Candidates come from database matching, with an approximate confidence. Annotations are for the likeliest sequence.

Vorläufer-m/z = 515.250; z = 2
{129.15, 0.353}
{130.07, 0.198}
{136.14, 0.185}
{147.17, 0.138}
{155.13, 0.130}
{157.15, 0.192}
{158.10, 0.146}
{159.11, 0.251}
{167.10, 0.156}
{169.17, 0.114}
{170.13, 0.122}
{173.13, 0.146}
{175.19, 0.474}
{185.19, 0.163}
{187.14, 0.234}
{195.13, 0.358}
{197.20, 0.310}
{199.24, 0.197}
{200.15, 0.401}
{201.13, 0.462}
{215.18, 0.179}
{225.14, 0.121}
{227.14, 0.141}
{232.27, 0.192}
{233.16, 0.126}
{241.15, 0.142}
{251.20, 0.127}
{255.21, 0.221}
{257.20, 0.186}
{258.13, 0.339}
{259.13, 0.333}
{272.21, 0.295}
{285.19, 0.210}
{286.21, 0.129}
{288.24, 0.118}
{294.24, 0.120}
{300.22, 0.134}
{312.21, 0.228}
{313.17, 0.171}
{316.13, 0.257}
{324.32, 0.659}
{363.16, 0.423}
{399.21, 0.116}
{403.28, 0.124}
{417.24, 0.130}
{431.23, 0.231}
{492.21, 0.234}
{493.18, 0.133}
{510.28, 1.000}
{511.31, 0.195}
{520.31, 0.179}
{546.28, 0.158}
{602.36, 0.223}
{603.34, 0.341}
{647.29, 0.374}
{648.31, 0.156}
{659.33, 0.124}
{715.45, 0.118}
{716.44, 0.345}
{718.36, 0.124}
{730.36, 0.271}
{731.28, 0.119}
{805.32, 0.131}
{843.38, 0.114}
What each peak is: 175.19 y(1) +R, 232.27 y(2) +G, 363.16 y(3) +M, 510.28 y(4) +F, 647.29 y(5) +H, 324.32 y(5)^2, 718.36 y(6) +A, 805.32 y(7) +S, 403.28 y(7)^2, 225.14 b(2) +[-17.0265]-QI, 312.21 b(3) +S, 520.31 b(5) +AH, 157.15 y(1)-18, 215.18 y(2)-17, 294.24 b(3)-18, 197.20 a(2), 511.31 y(4) 13C, 648.31 y(5) 13C
Top hit: [-17.0265]-QISAHFMGR (0.99)
Modifications: cyclisation to pyroglutamate on the N-terminus; Chemical formula: C45H68N14O12S; Calculated mass: 1028.4862 Da; Intensity explained: 36%; Species: Mus musculus; Residues the ladder does not order: Q1-I2

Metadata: Taxonomy: Mus musculus. Sample conditions: material: spinal cord lysate; extract: SDS-PAGE gel slice, in-gel trypsin digest. Acquisition instrument: Orbitrap Fusion Lumos. The fragment scans are low resolution (about ±0.5 m/z).